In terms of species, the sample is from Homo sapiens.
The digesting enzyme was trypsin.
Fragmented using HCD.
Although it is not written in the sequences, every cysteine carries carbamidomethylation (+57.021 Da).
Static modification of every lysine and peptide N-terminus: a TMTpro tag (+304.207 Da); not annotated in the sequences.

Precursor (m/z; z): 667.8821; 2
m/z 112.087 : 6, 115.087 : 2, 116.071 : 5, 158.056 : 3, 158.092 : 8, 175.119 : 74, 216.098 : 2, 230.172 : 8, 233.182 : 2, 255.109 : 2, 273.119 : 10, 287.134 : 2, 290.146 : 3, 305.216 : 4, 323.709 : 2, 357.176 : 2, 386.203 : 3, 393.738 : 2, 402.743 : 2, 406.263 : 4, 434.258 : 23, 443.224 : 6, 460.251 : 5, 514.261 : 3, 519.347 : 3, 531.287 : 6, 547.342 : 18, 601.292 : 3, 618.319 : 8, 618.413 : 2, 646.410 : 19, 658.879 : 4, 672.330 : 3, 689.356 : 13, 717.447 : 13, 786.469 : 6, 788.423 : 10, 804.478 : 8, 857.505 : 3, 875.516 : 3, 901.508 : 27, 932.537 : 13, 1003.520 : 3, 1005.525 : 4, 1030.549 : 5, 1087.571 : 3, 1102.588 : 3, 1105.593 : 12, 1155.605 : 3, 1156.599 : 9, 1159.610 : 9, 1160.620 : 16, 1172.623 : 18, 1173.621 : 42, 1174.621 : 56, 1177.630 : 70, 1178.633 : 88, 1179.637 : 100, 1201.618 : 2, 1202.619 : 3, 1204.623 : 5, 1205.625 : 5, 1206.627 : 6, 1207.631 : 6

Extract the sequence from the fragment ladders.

A neutral mass of 1333.750 Da follows from the precursor at m/z 667.8821 with charge 2+.

For the y series, read from the C-terminus and start from water plus a proton (19.018):
y1 175.119: +156.101 = R
y2 290.146: +115.027 = D
y4 460.251: +170.105 = a gap that may be A + V, or G + L/I (this step gives no order)
y5 531.287: +71.036 = A
y6 618.319: +87.032 = S
y7 689.356: +71.037 = A
y8 788.423: +99.067 = V
y9 901.508: +113.085 = L/I
Taking the last y ion from MH+ leaves 433.25 = E with the terminal +304.21

Reading the b ions from the N-terminus, with a proton (1.007) as the start:
b1 434.258: +433.251 = E with the terminal +304.21
b2 547.342: +113.084 = L/I
b3 646.410: +99.068 = V
b4 717.447: +71.037 = A
b5 804.478: +87.031 = S
b6 875.516: +71.038 = A
b7 932.537: +57.021 = G
Beyond the last b ion, up to the whole peptide (MH+, less water): 384.21 = an unresolved gap

b 932.537 plus y 290.146 differs from the neutral mass plus two protons by 113.08 = L/I

The match is ELVASAGLDR (calculated mass 1333.753 Da). The ladders do not distinguish L from I.

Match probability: 0.99
Annotation: 112.09 -> immonium R-NH3, 158.09 -> y1-NH3, 175.12 -> y1, 216.10 -> SAG internal, 273.12 -> y2-NH3, 287.13 -> ASAG internal, 290.15 -> y2, 305.22 -> intact tag, 357.18 -> AGLD internal, 386.20 -> y3-NH3, 406.26 -> a1, 434.26 -> b1, 443.22 -> y4-NH3, 460.25 -> y4, 514.26 -> y5-NH3, 519.35 -> a2, 531.29 -> y5, 547.34 -> b2, 601.29 -> y6-NH3, 618.32 -> y6, 618.41 -> a3, 646.41 -> b3, 658.88 -> p-H2O++, 672.33 -> y7-NH3, 689.36 -> y7, 717.45 -> b4, 786.47 -> b5-H2O, 788.42 -> y8, 804.48 -> b5, 857.51 -> b6-H2O, 875.52 -> b6, 901.51 -> y9, 932.54 -> b7